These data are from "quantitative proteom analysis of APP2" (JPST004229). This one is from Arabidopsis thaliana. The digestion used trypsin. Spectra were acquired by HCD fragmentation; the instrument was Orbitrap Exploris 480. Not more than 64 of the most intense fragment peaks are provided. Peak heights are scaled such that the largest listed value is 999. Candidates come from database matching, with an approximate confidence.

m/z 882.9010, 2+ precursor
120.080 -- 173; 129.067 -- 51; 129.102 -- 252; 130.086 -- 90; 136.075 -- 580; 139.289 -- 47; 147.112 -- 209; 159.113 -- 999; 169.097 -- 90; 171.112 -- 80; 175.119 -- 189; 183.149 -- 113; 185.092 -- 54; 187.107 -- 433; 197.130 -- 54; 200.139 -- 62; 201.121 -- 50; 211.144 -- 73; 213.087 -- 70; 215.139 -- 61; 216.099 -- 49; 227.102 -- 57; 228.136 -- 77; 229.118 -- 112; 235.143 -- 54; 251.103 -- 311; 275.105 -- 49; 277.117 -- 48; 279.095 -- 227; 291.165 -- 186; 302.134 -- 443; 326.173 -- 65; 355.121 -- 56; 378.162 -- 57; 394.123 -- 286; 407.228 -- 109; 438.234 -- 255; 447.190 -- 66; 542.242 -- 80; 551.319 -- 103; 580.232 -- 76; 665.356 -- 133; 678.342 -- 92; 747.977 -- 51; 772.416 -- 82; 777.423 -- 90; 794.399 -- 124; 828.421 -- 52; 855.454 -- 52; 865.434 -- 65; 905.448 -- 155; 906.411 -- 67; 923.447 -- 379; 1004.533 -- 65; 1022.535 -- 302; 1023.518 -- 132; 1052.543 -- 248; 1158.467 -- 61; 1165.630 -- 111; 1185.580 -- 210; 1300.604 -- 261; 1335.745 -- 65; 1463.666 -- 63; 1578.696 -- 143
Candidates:
  SVDYDYVEENLFGSK (99%)
Chemical formula: C79H113N17O29
Calculated mass: 1763.7890 Da
Intensity explained: 69%
Cleavages seen: 11 of 14
Protein: Glutathione S-transferase U16 (GSTU16, Q9XIF8)
Position in protein: 29-43
Taxon: Arabidopsis thaliana
Measured neutral mass: 1763.787 Da
Order not shown by the fragments: S1-V2, Y6-V7, G13-S14
Ions assigned: 147.112 (y1), 291.165 (y3), 438.234 (y4), 551.319 (y5), 665.356 (y6), 794.399 (y7), 923.447 (y8), 1185.580 (y10), 1300.604 (y11), 1463.666 (y12), 1578.696 (y13), 187.107 (b2), 302.134 (b3), 580.232 (b5), 129.102 (y1-H2O), 130.086 (y1-NH3), 906.411 (y8-NH3), 169.097 (b2-H2O), 447.190 (b4-H2O), 159.113 (a2), 200.139 (int NL-CO), 201.121 (int VE-CO), 228.136 (int NL), 229.118 (int VE), 251.103 (int DY-CO), 279.095 (int DY), 378.162 (int VDY), 394.123 (int DYD), 120.080 (F immonium), 136.075 (Y immonium)